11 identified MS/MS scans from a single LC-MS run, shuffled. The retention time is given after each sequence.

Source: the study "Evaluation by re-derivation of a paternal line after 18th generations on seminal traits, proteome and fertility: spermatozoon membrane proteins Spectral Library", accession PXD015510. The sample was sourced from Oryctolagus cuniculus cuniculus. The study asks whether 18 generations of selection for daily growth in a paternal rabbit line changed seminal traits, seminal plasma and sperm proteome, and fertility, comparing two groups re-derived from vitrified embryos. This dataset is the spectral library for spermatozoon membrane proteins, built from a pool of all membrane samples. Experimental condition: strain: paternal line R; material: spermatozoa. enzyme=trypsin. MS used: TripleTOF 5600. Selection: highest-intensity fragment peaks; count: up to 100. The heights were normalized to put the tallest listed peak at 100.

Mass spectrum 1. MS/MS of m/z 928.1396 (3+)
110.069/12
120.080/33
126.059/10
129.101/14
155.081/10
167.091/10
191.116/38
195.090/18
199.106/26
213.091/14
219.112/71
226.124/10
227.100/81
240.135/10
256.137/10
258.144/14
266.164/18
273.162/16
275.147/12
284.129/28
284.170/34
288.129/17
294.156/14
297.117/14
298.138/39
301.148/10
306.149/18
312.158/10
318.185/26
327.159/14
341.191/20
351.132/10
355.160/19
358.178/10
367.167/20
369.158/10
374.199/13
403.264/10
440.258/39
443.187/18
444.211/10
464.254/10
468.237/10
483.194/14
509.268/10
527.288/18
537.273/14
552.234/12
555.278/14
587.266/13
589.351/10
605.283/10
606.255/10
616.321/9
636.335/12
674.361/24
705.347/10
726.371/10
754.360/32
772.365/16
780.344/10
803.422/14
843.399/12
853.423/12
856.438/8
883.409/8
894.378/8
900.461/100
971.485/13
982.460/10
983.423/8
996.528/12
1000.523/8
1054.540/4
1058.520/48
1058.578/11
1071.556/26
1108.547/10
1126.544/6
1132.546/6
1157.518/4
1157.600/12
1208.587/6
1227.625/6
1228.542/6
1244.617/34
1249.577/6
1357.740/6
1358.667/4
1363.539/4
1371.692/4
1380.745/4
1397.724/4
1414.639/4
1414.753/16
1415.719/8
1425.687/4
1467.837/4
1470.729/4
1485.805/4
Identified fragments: y2+ at 284.170 | y3+ at 341.191 | y4+ at 440.258 | y5+ at 527.288 | y6+ at 674.361 | y8+ at 900.461 | y9+ at 971.485 | y10+ at 1058.520 | y11+ at 1157.600 | y12+ at 1244.617 | y14+ at 1414.753 | y17++ at 856.438 | b2+ at 219.112 | b3+ at 318.185 | b10+ at 1000.523 | b11+ at 1071.556 | b15+ at 1425.687 | y1-H2O+ at 129.101 | y12-NH3+ at 1227.625 | y14-NH3+ at 1397.724 | b11-NH3+ at 1054.540 | a2+ at 191.116 | internal GLS-H2O at 240.135 | internal GLS at 258.144 | internal VGH at 294.156 | internal APE at 298.138 | internal PEAG at 355.160 | internal PEAGLS at 555.278 | imm. H at 110.069 | imm. F at 120.080
Candidate sequences:
1. FAVLTGPEGQAPEAGLSVSAPEFSVGHK, 99%
Elution time: 42.5 minutes

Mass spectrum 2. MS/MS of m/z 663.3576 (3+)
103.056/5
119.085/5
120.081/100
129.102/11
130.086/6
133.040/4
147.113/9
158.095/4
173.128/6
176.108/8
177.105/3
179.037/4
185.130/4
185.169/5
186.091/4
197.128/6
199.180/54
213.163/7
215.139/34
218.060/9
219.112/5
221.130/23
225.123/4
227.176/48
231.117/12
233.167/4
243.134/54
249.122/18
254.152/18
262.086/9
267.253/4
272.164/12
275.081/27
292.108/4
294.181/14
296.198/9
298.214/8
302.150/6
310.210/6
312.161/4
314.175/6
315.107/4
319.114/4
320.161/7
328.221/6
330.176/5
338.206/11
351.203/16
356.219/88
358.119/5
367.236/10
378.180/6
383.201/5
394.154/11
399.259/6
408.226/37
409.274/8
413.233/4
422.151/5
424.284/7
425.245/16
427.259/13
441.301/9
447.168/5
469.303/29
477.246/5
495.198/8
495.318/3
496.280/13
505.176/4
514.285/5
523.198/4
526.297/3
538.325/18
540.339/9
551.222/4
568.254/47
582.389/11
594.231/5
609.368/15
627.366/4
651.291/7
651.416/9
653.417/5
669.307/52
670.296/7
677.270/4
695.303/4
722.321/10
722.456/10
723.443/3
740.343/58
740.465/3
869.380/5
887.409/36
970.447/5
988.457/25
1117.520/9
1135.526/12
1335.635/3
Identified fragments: y1+ at 147.113 | y2+ at 294.181 | y3+ at 351.203 | y3++ at 176.108 | y4+ at 408.226 | y5+ at 568.254 | y6+ at 669.307 | y7+ at 740.343 | y8+ at 887.409 | y9+ at 988.457 | y10+ at 1135.526 | y12+ at 1335.635 | b2+ at 227.176 | b3+ at 356.219 | b4+ at 469.303 | b5+ at 582.389 | b6+ at 653.417 | b7+ at 740.465 | y1-H2O+ at 129.102 | y1-NH3+ at 130.086 | y5-NH3+ at 551.222 | y6-H2O+ at 651.291 | y7-H2O+ at 722.321 | y9-H2O+ at 970.447 | y10-H2O+ at 1117.520 | b3-H2O+ at 338.206 | b7-H2O+ at 722.456 | a2+ at 199.180 | a3+ at 328.221 | internal IA at 185.130 | internal LE-CO at 215.139 | internal C[Carbamidomethyl]G at 218.060 | internal FA at 219.112 | internal FT-CO at 221.130 | internal LE-H2O at 225.123 | internal LE at 243.134 | internal FT at 249.122 | internal TC[Carbamidomethyl] at 262.086 | internal C[Carbamidomethyl]GG at 275.081 | internal LIA at 298.214 | internal TFA-H2O at 302.150 | internal TFA at 320.161 | internal C[Carbamidomethyl]GGF at 422.151 | internal ELIA at 427.259 | imm. F at 120.081
Candidate sequences:
1. ILELIASIFTFATC[Carbamidomethyl]GGFK, 99%
Elution time: 64.8 minutes

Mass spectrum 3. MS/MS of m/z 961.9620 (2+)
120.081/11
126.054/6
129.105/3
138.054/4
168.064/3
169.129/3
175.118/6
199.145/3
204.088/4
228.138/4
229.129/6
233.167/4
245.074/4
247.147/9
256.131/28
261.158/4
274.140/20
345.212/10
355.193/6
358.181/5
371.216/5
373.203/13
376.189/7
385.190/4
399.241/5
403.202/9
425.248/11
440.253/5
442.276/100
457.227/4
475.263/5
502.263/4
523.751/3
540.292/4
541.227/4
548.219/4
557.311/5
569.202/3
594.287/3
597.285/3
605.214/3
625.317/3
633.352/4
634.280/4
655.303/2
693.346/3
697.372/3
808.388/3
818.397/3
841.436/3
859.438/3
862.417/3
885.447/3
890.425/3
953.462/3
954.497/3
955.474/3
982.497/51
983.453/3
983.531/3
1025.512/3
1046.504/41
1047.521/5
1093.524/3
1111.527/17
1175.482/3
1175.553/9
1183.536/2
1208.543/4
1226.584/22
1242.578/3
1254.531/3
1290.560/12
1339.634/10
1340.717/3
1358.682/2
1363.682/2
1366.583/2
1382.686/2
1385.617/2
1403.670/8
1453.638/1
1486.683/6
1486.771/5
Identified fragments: y1+ at 175.118 | y4+ at 442.276 | y5+ at 557.311 | y8+ at 862.417 | y10+ at 1046.504 | y10++ at 523.751 | y11+ at 1175.553 | y12+ at 1290.560 | y13+ at 1403.670 | b3+ at 274.140 | b4+ at 373.203 | b6+ at 633.352 | y2-NH3+ at 229.129 | y4-NH3+ at 425.248 | y9-CH4SO+ at 885.447 | y10-CH4SO+ at 982.497 | y13-H2O+ at 1385.617 | b3-H2O+ at 256.131 | b4-H2O+ at 355.193 | b5-H2O+ at 502.263 | a4+ at 345.212 | precursor-NH3++ at 953.462 | internal VV at 199.145 | internal FL-CO at 233.167 | internal VF at 247.147 | internal FL at 261.158 | internal FLD at 376.189 | imm. F at 120.081
Candidate sequences:
1. SSVVFLDEPSTGM[Oxidation]DPVAR, 99%
Elution time: 35.0 minutes

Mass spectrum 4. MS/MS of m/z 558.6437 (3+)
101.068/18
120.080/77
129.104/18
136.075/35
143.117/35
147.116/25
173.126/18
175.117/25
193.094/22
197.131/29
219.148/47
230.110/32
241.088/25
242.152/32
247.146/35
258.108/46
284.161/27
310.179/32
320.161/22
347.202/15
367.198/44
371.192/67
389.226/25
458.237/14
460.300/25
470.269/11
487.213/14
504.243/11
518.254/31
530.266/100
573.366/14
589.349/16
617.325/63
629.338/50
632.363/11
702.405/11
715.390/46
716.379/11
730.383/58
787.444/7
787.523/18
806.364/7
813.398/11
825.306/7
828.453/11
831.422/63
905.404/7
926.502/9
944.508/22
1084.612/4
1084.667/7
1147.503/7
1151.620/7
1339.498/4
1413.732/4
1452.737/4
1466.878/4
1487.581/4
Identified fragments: y1+ at 147.116 | y2+ at 310.179 | y3+ at 367.198 | y4+ at 530.266 | y5+ at 629.338 | y6+ at 730.383 | y7+ at 831.422 | y8+ at 944.508 | b2+ at 247.146 | b5+ at 617.325 | y1-H2O+ at 129.104 | y7-H2O+ at 813.398 | y8-H2O+ at 926.502 | b4-H2O+ at 470.269 | a2+ at 219.148 | internal LQ at 242.152 | internal VYG at 320.161 | internal LQE at 371.192 | imm. F at 120.080 | imm. Y at 136.075
Candidate sequences:
1. VFLQEIITTVYGYK, 99%
Elution time: 57.3 minutes

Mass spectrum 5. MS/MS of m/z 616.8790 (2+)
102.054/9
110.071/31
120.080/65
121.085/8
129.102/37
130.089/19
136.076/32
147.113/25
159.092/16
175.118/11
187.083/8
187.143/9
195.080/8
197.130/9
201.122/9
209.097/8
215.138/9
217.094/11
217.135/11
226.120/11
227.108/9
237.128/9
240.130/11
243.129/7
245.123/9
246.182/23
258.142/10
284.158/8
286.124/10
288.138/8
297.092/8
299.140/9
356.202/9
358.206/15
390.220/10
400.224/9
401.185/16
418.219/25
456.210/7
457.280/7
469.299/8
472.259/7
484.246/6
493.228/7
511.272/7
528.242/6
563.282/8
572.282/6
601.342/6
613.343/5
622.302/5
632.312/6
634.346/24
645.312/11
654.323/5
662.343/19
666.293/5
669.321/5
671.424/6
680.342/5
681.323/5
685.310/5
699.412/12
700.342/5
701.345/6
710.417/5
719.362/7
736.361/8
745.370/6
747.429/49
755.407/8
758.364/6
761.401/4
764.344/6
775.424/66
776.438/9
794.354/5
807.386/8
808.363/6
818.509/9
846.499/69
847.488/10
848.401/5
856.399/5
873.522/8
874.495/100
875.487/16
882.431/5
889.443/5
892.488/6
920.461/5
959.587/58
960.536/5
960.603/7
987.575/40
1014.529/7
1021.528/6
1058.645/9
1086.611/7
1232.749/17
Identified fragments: y1+ at 147.113 | y2+ at 246.182 | b3+ at 418.219 | b5+ at 662.343 | b6+ at 775.424 | b7+ at 874.495 | b8+ at 987.575 | y1-H2O+ at 129.102 | b5-NH3+ at 645.312 | a5+ at 634.346 | a6+ at 747.429 | a7+ at 846.499 | a8+ at 959.587 | precursor+ at 1232.749 | internal PFLV at 457.280 | imm. F at 120.080 | imm. F M+1 at 121.085
Candidate sequences:
1. FNRPFLVIVK, 99%
Elution time: 33.7 minutes

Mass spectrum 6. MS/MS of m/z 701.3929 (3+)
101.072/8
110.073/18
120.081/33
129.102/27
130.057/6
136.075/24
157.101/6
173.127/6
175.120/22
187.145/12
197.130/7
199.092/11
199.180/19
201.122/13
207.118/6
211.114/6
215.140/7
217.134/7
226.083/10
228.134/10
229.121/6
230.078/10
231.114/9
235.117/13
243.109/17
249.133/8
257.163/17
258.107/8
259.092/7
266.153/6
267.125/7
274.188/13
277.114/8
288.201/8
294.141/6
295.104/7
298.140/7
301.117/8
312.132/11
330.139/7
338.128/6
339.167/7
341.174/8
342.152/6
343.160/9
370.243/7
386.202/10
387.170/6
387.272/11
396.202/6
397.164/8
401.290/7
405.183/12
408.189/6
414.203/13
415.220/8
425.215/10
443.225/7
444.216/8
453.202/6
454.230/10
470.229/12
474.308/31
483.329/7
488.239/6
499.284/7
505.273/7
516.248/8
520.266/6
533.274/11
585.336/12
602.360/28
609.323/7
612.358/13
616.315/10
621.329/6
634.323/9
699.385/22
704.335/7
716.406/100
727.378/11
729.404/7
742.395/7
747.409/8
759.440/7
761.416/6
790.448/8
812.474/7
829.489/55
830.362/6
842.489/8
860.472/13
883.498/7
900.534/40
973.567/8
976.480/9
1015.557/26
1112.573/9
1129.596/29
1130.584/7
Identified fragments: y1+ at 175.120 | y2+ at 274.188 | y3+ at 387.272 | y4+ at 474.308 | y5+ at 602.360 | y6+ at 716.406 | y7+ at 829.489 | y8+ at 900.534 | y9+ at 1015.557 | y10+ at 1129.596 | b4+ at 483.329 | b6+ at 759.440 | b8+ at 973.567 | y2-NH3+ at 257.163 | y3-NH3+ at 370.243 | y5-NH3+ at 585.336 | y6-NH3+ at 699.385 | y7-NH3+ at 812.474 | y8-NH3+ at 883.498 | y10-NH3+ at 1112.573 | b7-H2O+ at 842.489 | b13-NH3++ at 742.395 | a2+ at 199.180 | internal SL-CO at 173.127 | internal TL-CO at 187.145 | internal TL-H2O at 197.130 | internal SL at 201.122 | internal TL at 215.140 | internal LN at 228.134 | internal ND at 230.078 | internal NQ at 243.109 | internal QE at 258.107 | internal NDA at 301.117 | internal NQS-H2O at 312.132 | internal NQS at 330.139 | internal LND at 343.160 | internal KQE at 386.202 | internal LNQS at 443.225 | internal KQEF at 533.274 | imm. Q at 101.072 | imm. F at 120.081
Candidate sequences:
1. IIKQEFTLNDALNQSLVR, 99%
Elution time: 39.0 minutes

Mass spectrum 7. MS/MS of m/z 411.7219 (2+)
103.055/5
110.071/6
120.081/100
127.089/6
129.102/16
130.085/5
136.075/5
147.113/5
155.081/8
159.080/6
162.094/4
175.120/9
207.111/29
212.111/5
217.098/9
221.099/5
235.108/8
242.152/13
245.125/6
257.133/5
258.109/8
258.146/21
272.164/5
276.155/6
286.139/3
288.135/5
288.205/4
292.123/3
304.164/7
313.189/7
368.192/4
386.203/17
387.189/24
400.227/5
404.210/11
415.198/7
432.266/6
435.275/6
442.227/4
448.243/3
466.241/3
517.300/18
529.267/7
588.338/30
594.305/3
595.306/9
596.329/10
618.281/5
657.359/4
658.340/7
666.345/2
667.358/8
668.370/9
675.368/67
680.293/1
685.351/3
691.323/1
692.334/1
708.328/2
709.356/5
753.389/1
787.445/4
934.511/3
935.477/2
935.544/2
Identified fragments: y1+ at 147.113 | y2+ at 276.155 | y3+ at 404.210 | y4+ at 517.300 | y5+ at 588.338 | y6+ at 675.368 | b2+ at 235.108 | y1-H2O+ at 129.102 | y1-NH3+ at 130.085 | y2-H2O+ at 258.146 | y3-H2O+ at 386.203 | y3-NH3+ at 387.189 | y6-H2O+ at 657.359 | y6-NH3+ at 658.340 | b2-H2O+ at 217.098 | b3-H2O+ at 288.135 | a2+ at 207.111 | internal LQ at 242.152 | internal QE at 258.109 | internal ALQ at 313.189 | internal ALQE at 442.227 | imm. F at 120.081
Candidate sequences:
1. FSALQEK, 99%
Elution time: 16.8 minutes

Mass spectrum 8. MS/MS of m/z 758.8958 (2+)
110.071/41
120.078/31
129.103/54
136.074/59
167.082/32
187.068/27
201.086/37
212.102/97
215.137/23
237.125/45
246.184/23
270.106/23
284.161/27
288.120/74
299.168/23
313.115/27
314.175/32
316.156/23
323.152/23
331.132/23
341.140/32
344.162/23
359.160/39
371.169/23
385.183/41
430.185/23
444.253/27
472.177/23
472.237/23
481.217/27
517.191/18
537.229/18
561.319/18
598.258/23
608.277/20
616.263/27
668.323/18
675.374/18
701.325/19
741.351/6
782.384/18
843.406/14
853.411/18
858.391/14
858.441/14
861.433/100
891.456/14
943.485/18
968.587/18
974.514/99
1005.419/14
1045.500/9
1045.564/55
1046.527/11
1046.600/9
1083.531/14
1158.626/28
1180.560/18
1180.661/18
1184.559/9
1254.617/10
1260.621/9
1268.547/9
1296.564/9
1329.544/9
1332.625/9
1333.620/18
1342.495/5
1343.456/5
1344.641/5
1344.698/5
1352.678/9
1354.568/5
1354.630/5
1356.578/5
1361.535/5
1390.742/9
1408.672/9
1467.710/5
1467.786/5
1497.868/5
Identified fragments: y2+ at 246.184 | y5+ at 561.319 | y6+ at 675.374 | y8+ at 861.433 | y9+ at 974.514 | y10+ at 1045.564 | y11+ at 1158.626 | b4+ at 359.160 | b5+ at 472.237 | y1-H2O+ at 129.103 | y8-H2O+ at 843.406 | b3-H2O+ at 212.102 | b4-H2O+ at 341.140 | b14-H2O+ at 1352.678 | internal SAE at 288.120
Candidate sequences:
1. ASAELALGENSEVVK, 98%
Elution time: 28.0 minutes

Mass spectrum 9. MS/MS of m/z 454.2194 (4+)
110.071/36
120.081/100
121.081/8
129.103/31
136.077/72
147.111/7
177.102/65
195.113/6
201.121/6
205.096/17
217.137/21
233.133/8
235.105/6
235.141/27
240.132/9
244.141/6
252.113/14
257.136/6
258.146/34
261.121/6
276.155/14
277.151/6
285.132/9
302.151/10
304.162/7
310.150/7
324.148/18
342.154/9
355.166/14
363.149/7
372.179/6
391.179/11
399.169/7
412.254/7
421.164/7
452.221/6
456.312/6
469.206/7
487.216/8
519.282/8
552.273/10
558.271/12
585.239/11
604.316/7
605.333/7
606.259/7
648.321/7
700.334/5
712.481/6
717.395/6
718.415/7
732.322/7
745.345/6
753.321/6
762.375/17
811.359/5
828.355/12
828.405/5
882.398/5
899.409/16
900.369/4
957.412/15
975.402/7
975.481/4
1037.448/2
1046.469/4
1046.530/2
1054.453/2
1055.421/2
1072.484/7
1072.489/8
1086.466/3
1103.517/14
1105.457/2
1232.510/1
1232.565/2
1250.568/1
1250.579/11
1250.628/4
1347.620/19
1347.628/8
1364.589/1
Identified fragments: y1+ at 147.111 | y2+ at 276.155 | y3+ at 391.179 | y4+ at 519.282 | y5+ at 648.321 | y6+ at 762.375 | y7+ at 899.409 | y9+ at 1103.517 | y10+ at 1250.579 | y11+ at 1347.628 | b2+ at 205.096 | b3+ at 304.162 | y1-H2O+ at 129.103 | y2-H2O+ at 258.146 | y6-NH3+ at 745.345 | y7-NH3+ at 882.398 | y9-NH3+ at 1086.466 | y10-H2O+ at 1232.565 | a2+ at 177.102 | internal YP at 261.121 | internal FH at 285.132 | internal PFG at 302.151 | internal GFH at 342.154 | internal NEKD at 487.216 | imm. H at 110.071 | imm. F at 120.081 | imm. Y at 136.077
Candidate sequences:
1. GFVYPFGFHNEKDEK, 99%
Elution time: 32.4 minutes

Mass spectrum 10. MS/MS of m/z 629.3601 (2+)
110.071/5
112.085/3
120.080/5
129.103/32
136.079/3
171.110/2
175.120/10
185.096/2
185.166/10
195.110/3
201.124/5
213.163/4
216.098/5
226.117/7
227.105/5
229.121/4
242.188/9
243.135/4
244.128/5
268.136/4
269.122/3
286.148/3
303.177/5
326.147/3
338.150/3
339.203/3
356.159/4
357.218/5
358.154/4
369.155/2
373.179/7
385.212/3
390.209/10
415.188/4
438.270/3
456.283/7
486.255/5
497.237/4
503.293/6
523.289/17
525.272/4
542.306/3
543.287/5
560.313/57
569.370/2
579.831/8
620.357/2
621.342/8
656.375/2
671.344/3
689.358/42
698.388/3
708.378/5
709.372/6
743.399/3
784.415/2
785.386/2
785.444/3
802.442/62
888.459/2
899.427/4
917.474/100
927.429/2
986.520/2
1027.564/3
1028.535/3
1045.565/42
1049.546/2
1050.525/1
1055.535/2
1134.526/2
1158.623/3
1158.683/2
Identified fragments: y1+ at 175.120 | y2+ at 303.177 | y3+ at 390.209 | y4+ at 503.293 | y5+ at 560.313 | y6+ at 689.358 | y7+ at 802.442 | y8+ at 917.474 | y9+ at 1045.565 | y9++ at 523.289 | y10++ at 579.831 | b2+ at 213.163 | b4+ at 456.283 | b5+ at 569.370 | b10++ at 542.306 | y2-NH3+ at 286.148 | y3-NH3+ at 373.179 | y5-NH3+ at 543.287 | y6-H2O+ at 671.344 | y9-H2O+ at 1027.564 | y9-NH3+ at 1028.535 | b4-H2O+ at 438.270 | a2+ at 185.166 | precursor-H2O++ at 620.357 | internal LS at 201.124 | internal SQ at 216.098 | internal LK at 242.188 | internal LE at 243.135 | internal KD at 244.128 | internal KDLE at 486.255
Candidate sequences:
1. VLKDLEGLSQR, 99%
Elution time: 24.9 minutes

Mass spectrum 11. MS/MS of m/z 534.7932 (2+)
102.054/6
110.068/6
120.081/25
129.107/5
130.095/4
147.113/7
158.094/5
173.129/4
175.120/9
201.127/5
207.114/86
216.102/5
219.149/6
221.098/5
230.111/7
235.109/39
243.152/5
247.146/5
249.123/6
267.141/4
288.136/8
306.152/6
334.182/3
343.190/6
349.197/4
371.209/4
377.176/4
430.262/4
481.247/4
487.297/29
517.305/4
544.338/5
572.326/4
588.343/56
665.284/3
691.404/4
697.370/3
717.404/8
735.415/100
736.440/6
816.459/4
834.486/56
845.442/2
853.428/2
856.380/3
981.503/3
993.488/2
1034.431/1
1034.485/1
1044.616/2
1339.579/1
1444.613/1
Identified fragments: y1+ at 175.120 | y5+ at 487.297 | y6+ at 588.343 | y7+ at 735.415 | y8+ at 834.486 | b2+ at 235.109 | b3+ at 334.182 | b4+ at 481.247 | y1-NH3+ at 158.094 | y7-H2O+ at 717.404 | y8-H2O+ at 816.459 | a2+ at 207.114 | internal FV-CO at 219.149 | internal FV at 247.146 | internal FT at 249.123 | imm. F at 120.081
Candidate sequences:
1. SFVFTGAIAR, 99%
Elution time: 35.0 minutes